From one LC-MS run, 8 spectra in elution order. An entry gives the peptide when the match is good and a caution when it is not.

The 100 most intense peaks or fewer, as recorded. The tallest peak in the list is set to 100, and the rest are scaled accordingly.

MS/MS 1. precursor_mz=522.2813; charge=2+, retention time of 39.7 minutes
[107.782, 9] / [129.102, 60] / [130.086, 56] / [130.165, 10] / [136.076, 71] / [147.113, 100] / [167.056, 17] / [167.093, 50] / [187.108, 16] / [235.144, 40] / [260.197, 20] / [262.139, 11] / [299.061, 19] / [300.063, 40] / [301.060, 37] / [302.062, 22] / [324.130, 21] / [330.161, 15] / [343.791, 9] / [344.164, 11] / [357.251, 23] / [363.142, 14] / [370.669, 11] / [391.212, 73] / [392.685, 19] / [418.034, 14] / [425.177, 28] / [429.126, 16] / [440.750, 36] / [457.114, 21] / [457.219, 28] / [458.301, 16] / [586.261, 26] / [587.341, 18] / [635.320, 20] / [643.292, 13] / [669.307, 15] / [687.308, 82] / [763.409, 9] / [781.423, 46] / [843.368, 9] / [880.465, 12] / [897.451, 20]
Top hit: YVH[Carbamidomethyl]ETPLK, probable, 90%
Elemental formula: C48H74N12O14
Monoisotopic mass: 1042.5447 Da
Precursor error: +3.2 ppm
Matched intensity: 68%
Observed mass: 1042.548 Da
Peaks accounted for: [(147.113, "y1"), (687.308, "b5"), (391.212, "y6++"), (136.076, "imm Y"), (129.102, "y1-H2O"), (130.086, "y1-NH3"), (781.423, "y6"), (235.144, "a2"), (440.750, "y7++"), (457.219, "b3"), (425.177, "internal-H[Carbamidomethyl]ET"), (586.261, "b4"), (357.251, "y3"), (324.130, "internal-H[Carbamidomethyl]E"), (897.451, "b7"), (260.197, "y2"), (392.685, "b6++"), (587.341, "y5"), (458.301, "y4"), (669.307, "b5-H2O"), (344.164, "b5++"), (763.409, "y6-H2O")]

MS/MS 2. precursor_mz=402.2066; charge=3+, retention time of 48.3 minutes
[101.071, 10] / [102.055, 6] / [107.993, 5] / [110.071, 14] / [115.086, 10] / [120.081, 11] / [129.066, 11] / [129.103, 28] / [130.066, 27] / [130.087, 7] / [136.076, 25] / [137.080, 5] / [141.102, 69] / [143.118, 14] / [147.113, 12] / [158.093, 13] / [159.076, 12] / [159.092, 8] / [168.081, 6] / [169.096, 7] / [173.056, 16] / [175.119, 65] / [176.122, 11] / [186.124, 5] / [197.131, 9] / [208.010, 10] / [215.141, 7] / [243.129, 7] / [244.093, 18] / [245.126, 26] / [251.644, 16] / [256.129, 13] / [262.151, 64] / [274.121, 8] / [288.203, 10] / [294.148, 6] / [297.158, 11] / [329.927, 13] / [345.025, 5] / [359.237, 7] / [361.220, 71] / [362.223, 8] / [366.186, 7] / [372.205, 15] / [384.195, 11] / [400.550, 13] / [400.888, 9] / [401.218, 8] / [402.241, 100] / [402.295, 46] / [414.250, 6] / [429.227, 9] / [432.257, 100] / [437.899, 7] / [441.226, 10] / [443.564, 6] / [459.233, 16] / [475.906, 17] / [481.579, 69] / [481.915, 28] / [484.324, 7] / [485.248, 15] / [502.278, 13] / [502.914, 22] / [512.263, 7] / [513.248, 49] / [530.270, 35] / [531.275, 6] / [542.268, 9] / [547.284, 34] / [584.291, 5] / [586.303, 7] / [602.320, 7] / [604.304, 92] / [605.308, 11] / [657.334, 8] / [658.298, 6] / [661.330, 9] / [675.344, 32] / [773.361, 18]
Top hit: [Carbamidomethyl]-KSWAAGDAVSR, favoured, 70% / K[Carbamidomethyl]SWAAGDAVSR, outside chance, 20%
Observed mass: 1203.598 Da
Peaks accounted for (best match): [(432.257, "y4"), (604.304, "y6"), (361.220, "y3"), (175.119, "y1"), (262.151, "y2"), (513.248, "b4-NH3"), (530.270, "b4"), (547.284, "y5"), (675.344, "y7"), (245.126, "y2-NH3"), (244.093, "internal-AGD"), (773.361, "b7"), (459.233, "b3"), (173.056, "internal-GD"), (158.093, "y1-NH3"), (502.278, "a4"), (256.129, "b2-NH3"), (605.308, "y6 isotope"), (176.122, "y1 isotope"), (129.066, "internal-AG"), (441.226, "b3-H2O"), (101.071, "internal-AG-CO"), (657.334, "y7-H2O"), (362.223, "y3 isotope"), (159.092, "imm W"), (274.121, "internal-SW"), (512.263, "b4-H2O"), (414.250, "y4-H2O"), (531.275, "b4 isotope"), (186.124, "b1")]

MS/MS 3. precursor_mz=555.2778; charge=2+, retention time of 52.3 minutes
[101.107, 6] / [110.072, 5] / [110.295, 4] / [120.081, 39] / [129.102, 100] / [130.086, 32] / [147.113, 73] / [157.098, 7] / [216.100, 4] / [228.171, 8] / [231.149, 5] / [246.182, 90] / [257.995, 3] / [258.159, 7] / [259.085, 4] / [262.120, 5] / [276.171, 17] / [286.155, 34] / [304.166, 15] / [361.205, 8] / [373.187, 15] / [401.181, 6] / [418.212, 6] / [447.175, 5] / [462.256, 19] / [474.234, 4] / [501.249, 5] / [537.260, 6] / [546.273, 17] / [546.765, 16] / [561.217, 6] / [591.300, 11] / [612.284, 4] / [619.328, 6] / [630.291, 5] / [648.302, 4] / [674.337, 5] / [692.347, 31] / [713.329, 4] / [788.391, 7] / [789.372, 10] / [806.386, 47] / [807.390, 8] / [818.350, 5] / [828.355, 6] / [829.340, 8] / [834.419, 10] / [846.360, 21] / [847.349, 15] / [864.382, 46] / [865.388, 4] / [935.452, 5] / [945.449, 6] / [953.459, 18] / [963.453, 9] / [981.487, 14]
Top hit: [Formyl]-KFNTETDVK, probable, 90%
Elemental formula: C48H76N12O18
Monoisotopic mass: 1108.5401 Da
Precursor error: +0.9 ppm
Matched intensity: 85%
Observed mass: 1108.541 Da
Peaks accounted for: [(129.102, "a1"), (246.182, "y2"), (147.113, "y1"), (806.386, "y7"), (864.382, "b7"), (120.081, "imm F"), (286.155, "b2-H2O"), (130.086, "y1-NH3"), (692.347, "y6"), (846.360, "b7-H2O"), (462.256, "y4"), (953.459, "y8"), (546.273, "p-H2O++"), (276.171, "a2"), (546.765, "p-NH3++"), (847.349, "b7-NH3"), (304.166, "b2"), (591.300, "y5"), (789.372, "y7-NH3"), (963.453, "b8"), (361.205, "y3"), (228.171, "y2-H2O"), (807.390, "y7 isotope"), (157.098, "b1"), (401.181, "b3-NH3"), (101.107, "imm K"), (418.212, "b3"), (630.291, "b5-H2O"), (501.249, "b4-H2O"), (674.337, "y6-H2O"), (935.452, "y8-H2O"), (262.120, "internal-FN"), (447.175, "internal-TETD"), (648.302, "b5"), (216.100, "internal-NT"), (865.388, "b7 isotope")]

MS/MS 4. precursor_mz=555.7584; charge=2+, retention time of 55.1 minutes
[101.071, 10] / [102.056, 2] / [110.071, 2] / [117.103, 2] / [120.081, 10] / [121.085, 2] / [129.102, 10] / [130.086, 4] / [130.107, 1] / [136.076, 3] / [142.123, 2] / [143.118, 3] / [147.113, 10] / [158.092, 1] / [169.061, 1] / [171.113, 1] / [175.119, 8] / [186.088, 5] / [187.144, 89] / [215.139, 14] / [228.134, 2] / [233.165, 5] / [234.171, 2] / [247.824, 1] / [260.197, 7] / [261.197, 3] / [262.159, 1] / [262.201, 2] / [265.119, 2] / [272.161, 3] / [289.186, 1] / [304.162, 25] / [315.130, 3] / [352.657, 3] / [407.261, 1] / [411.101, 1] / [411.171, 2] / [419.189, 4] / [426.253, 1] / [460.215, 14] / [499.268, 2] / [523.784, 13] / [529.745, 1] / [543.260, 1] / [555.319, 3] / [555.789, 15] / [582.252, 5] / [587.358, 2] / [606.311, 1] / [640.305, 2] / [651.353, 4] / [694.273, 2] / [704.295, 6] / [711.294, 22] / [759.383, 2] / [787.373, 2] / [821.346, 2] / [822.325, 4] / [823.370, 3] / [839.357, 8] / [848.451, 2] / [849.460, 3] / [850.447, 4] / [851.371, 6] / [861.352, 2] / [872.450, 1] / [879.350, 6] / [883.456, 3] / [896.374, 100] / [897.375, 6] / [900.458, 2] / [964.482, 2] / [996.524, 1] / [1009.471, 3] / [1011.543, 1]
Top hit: no reliable match
Observed mass: 1109.502 Da

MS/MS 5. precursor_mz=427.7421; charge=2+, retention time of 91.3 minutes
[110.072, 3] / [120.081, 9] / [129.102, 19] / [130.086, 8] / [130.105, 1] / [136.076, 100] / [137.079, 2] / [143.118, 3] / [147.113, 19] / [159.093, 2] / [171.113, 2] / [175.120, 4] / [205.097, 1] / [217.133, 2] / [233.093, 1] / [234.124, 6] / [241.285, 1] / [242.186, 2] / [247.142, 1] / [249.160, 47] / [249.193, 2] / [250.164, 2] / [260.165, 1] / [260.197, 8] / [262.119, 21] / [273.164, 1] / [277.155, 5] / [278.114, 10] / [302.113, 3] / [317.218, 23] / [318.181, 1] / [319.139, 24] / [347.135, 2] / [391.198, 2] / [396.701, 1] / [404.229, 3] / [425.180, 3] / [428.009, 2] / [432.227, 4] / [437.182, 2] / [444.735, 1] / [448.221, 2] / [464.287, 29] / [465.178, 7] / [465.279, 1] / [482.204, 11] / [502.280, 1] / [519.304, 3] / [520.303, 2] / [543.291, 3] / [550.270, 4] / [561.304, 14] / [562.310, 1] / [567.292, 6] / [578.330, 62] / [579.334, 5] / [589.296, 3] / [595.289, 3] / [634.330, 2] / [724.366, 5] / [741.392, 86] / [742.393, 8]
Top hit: LYNFGIK, secure, 99%
Elemental formula: C42H63N9O10
Monoisotopic mass: 853.4698 Da
Precursor error: -0.2 ppm
Matched intensity: 90%
Observed mass: 853.470 Da
Peaks accounted for: [(136.076, "imm Y"), (741.392, "y6"), (578.330, "y5"), (249.160, "a2"), (464.287, "y4"), (319.139, "internal-NFG"), (317.218, "y3"), (262.119, "internal-NF"), (129.102, "y1-H2O"), (147.113, "y1"), (561.304, "y5-NH3"), (482.204, "internal-YNFG"), (278.114, "internal-YN"), (120.081, "imm F"), (742.393, "y6 isotope"), (130.086, "y1-NH3"), (260.197, "y2"), (567.292, "a5"), (234.124, "internal-NF-CO"), (277.155, "b2"), (579.334, "y5 isotope"), (724.366, "y6-NH3"), (432.227, "internal-NFGI"), (425.180, "internal-YNF"), (595.289, "b5"), (143.118, "internal-GI-CO"), (137.079, "imm Y isotope"), (250.164, "a2 isotope"), (391.198, "b3"), (171.113, "internal-GI"), (242.186, "y2-H2O"), (318.181, "internal-FGI"), (562.310, "y5-NH3 isotope"), (130.105, "y1-H2O isotope"), (205.097, "internal-FG")]

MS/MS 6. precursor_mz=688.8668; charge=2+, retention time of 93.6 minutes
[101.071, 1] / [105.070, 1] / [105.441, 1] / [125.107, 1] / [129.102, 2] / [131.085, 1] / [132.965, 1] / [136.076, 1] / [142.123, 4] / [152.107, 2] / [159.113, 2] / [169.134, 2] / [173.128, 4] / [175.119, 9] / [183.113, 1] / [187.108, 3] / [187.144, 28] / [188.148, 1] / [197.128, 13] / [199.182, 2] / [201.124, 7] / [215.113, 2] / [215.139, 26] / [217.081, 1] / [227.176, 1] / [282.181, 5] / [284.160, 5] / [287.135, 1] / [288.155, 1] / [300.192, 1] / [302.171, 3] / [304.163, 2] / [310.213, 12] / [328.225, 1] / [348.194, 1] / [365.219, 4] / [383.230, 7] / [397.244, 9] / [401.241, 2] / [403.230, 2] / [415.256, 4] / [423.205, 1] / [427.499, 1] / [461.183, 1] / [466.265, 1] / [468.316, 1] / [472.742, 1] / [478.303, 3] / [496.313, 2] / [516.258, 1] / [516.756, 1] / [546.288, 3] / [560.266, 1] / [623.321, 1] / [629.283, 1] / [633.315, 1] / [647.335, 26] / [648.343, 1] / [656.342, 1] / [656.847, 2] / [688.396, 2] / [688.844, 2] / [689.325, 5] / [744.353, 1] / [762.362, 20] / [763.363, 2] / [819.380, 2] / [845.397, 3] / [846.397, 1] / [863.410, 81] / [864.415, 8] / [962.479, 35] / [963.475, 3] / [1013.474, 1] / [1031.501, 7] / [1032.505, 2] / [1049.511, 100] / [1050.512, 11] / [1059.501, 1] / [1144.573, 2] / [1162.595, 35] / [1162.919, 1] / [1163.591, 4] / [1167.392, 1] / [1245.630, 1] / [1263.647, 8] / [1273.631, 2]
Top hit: LTISVTDTE[Methyl]VER, probable, 90%
Elemental formula: C58H101N15O23
Monoisotopic mass: 1375.7195 Da
Precursor error: -0.3 ppm
Matched intensity: 88%
Observed mass: 1375.719 Da
Peaks accounted for: [(1049.511, "y9"), (863.410, "y7"), (1162.595, "y10"), (962.479, "y8"), (187.144, "a2"), (647.335, "y5"), (215.139, "b2"), (762.362, "y6"), (197.128, "b2-H2O"), (310.213, "b3-H2O"), (1050.512, "y9 isotope"), (397.244, "b4-H2O"), (175.119, "y1"), (1263.647, "y11"), (864.415, "y7 isotope"), (201.124, "internal-IS"), (1031.501, "y9-H2O"), (284.160, "internal-TIS-H2O"), (282.181, "internal-ISV-H2O"), (1163.591, "y10 isotope"), (415.256, "b4"), (173.128, "internal-IS-CO"), (845.397, "y7-H2O"), (302.171, "internal-TIS"), (187.108, "internal-SV"), (546.288, "y4"), (963.475, "y8 isotope"), (159.113, "internal-SV-CO"), (403.230, "y3"), (496.313, "b5-H2O"), (304.163, "y2"), (763.363, "y6 isotope"), (1032.505, "y9-H2O isotope"), (401.241, "internal-TISV"), (183.113, "internal-IS-H2O"), (648.343, "y5 isotope"), (516.258, "y9-H2O++"), (472.742, "y8-H2O++"), (300.192, "internal-ISV"), (1245.630, "y11-H2O"), (423.205, "y7-H2O++"), (288.155, "internal-SVT"), (846.397, "y7-H2O isotope"), (287.135, "y2-NH3"), (623.321, "y11-H2O++"), (328.225, "b3"), (744.353, "y6-H2O"), (516.756, "y9-H2O++ isotope"), (188.148, "a2 isotope"), (217.081, "internal-TD")]

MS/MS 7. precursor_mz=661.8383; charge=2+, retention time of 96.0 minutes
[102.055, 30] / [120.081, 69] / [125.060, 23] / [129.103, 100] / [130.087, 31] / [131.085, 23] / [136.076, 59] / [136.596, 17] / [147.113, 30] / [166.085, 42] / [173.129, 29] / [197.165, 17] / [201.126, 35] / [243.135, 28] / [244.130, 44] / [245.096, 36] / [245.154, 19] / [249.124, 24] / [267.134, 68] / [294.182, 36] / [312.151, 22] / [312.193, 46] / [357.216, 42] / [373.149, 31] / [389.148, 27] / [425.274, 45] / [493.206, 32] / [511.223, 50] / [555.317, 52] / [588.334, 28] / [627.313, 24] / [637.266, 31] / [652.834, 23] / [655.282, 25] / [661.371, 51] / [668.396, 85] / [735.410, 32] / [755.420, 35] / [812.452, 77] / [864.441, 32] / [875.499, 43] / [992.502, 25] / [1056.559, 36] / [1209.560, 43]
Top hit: KDPTLISGPM[Oxidation]TF, probable, 95%
Elemental formula: C59H95N13O19S
Monoisotopic mass: 1321.6588 Da
Precursor error: +2.5 ppm
Matched intensity: 56%
Observed mass: 1321.662 Da
Peaks accounted for: [(668.396, "b6"), (812.452, "b8"), (120.081, "imm F"), (267.134, "y2"), (555.317, "b5"), (511.223, "y4"), (312.193, "internal-PTL"), (425.274, "internal-PTLI"), (244.130, "b2"), (166.085, "y1"), (294.182, "internal-PTL-H2O"), (1056.559, "b10"), (245.096, "internal-PM[Oxidation]"), (755.420, "b7"), (201.126, "internal-IS"), (493.206, "y4-H2O"), (637.266, "y6-H2O"), (173.129, "internal-IS-CO"), (389.148, "internal-SGPM[Oxidation]"), (655.282, "y6"), (249.124, "y2-H2O"), (652.834, "p-H2O++")]

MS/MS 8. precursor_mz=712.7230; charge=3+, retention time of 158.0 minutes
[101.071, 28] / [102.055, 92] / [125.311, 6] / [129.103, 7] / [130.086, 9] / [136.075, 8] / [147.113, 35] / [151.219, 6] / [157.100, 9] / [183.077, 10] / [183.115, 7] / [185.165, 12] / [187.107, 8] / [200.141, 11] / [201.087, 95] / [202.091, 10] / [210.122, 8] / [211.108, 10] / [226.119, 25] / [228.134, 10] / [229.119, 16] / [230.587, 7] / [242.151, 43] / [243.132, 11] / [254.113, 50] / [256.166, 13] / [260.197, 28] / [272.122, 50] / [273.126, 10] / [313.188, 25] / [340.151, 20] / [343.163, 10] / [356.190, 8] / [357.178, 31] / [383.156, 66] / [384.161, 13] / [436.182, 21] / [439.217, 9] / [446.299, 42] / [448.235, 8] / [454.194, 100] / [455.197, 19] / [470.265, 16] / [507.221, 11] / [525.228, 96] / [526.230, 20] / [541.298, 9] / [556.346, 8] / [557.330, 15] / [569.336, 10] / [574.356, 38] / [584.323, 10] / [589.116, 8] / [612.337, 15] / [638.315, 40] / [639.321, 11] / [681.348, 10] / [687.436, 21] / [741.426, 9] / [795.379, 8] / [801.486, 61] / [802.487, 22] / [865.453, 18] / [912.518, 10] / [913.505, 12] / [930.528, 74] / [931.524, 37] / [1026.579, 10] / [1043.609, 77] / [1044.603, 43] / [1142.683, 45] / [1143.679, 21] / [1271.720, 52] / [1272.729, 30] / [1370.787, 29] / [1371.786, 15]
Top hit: no confident match
Observed mass: 2135.147 Da

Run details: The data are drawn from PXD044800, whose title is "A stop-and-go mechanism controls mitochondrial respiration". The analysed material came from Saccharomyces cerevisiae. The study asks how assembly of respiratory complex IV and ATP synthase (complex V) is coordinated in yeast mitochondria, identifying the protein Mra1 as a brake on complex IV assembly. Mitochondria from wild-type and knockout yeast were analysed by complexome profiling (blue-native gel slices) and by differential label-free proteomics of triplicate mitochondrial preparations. Cleaved with trypsin. What were the spectra measured on? Orbitrap Exploris 480.